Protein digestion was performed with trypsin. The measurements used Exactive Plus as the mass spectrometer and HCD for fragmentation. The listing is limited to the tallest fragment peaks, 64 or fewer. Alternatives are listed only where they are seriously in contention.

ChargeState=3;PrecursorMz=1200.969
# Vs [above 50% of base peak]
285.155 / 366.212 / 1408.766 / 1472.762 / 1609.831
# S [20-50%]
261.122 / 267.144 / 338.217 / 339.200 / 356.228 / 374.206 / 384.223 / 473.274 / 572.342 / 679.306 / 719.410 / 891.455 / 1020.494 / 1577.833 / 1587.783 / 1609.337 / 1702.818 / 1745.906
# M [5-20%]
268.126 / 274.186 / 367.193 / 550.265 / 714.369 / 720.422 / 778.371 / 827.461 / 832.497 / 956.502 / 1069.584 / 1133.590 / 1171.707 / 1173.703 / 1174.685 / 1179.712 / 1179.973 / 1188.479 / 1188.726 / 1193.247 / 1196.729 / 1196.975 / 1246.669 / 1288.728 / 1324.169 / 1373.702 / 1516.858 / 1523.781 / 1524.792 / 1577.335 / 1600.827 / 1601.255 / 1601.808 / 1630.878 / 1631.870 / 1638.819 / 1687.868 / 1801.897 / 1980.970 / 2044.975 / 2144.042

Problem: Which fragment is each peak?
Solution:
mz,ion
274.186,y2 +VR
550.265,y4 +M(+15.99)E
679.306,y5 +E
778.371,y6 +V
891.455,y7 +L
1020.494,y8 +E
1133.590,y9 +L
1246.669,y10 +L
1472.762,y12 +PE
1587.783,y13 +D
1702.818,y14 +D
1801.897,y15 +V
2044.975,y17 +DQ
2144.042,y18 +V
1609.337,y27++
285.155,b3 +QVG
384.223,b4 +V
956.502,y8-CH4SO
1069.584,y9-CH4SO
1408.766,y12-CH4SO
1523.781,y13-CH4SO
1638.819,y14-CH4SO
1980.970,y17-CH4SO
1577.335,y27-CH4SO++
1600.827,y27-NH3++
267.144,b3-H2O
268.126,b3-NH3
366.212,b4-H2O
367.193,b4-NH3
720.422,b13-H2O++
827.461,b15-H2O++
356.228,a4
261.122,internal PY
374.206,internal PYI
473.274,internal VPYI
572.342,internal PYIVV
719.410,internal PYIVVF
1524.792,y13-CH4SO isotope
1577.833,y27-CH4SO++ isotope
1609.831,y27++ isotope

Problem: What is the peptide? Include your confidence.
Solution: QVGVPYIVVFLNKVDQVDDPELLELVEM(+15.99)EVR (confidence 99%)